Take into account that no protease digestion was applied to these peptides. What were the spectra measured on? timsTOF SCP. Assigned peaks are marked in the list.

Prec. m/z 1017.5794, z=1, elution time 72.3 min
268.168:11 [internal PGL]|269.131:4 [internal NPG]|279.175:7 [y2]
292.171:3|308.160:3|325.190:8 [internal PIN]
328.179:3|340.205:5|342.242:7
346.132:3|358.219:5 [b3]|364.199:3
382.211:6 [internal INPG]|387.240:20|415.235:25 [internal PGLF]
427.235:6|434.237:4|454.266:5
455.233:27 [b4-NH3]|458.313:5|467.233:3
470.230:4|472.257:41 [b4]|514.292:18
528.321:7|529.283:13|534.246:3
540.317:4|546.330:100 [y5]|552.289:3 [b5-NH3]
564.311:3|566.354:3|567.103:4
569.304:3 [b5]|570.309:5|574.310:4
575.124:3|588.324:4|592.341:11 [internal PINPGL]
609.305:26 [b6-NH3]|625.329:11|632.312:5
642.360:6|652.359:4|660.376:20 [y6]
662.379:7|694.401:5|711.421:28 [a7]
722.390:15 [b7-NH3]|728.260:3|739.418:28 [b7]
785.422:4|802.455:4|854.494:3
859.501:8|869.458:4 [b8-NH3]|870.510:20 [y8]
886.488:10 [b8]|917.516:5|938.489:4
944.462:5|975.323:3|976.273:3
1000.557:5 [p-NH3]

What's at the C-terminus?
It is leucine or isoleucine (L/I).

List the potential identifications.
FPINPGLFI [99%]